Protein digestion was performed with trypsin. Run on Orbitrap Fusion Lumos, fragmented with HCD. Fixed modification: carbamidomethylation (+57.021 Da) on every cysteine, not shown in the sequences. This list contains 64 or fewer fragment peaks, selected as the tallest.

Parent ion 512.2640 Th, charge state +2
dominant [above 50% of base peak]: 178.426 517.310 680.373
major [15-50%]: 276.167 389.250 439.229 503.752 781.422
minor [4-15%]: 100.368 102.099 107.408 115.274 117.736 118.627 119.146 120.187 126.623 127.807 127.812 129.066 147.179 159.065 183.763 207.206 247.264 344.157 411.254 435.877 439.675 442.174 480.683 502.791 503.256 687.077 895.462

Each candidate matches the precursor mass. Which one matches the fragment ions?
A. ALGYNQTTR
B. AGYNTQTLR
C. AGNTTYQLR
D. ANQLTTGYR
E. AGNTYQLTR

Option E. In terms of matched b and y ions, the counts are 1 for A, 4 for B, 5 for C, 0 for D and 8 for E.

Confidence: 0.99
Marked peaks: 680.373: y5, 517.310: y4, 781.422: y6, 389.250: y3, 503.752: precursor-NH3++, 276.167: y2, 439.229: y7-H2O++, 503.256: precursor-H2O++, 895.462: y7, 344.157: b4, 129.066: b2